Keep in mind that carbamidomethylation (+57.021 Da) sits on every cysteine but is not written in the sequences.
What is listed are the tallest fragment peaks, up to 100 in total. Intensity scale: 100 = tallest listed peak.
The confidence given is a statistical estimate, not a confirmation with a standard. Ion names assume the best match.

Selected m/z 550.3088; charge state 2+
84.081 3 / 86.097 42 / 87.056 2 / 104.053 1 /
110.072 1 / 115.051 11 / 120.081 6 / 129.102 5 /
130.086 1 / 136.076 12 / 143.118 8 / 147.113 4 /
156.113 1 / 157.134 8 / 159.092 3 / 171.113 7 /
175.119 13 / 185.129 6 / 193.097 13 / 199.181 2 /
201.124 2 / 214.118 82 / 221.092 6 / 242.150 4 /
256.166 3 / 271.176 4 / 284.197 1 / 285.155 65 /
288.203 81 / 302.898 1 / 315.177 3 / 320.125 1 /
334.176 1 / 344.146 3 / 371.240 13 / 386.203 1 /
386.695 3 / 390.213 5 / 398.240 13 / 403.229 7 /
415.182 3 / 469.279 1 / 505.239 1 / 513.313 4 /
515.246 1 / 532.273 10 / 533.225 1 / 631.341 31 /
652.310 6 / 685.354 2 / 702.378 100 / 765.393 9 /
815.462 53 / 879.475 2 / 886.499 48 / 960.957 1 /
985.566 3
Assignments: y1 +R (175.119), y2 +I (288.203), y3 +D (403.229), y4 +E (532.273), y5 +V (631.341), y6 +A (702.378), y7 +I (815.462), y8 +A (886.499), y9 +V (985.566), b1 +[+43.0058]-A (115.051), b2 +V (214.118), b3 +A (285.155), b4 +I (398.240), b5 +A (469.279), y2-NH3 (271.176), y3-NH3 (386.203), y4-NH3 (515.246), y6-NH3 (685.354), a1 (87.056), internal VA-CO (143.118), internal AI-CO (157.134), internal VA (171.113), internal AI (185.129), internal AIA (256.166), internal VAI (284.197), internal VED (344.146), internal AVED (415.182), imm L/I (86.097)
Top candidate: [+43.0058]-AVAIAVEDIR, probability 0.90
Calculated monoisotopic mass: 1098.6033 Da
Mass error: -0.3 ppm
Explained intensity: 84%
Bonds covered: 9 of 9
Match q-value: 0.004
Measured neutral mass: 1098.603 Da

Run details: Conditions of this sample: organism: Treponema phagedenis; material: cell pellet. The enzyme used for digestion was trypsin. Spectra were acquired on Q Exactive.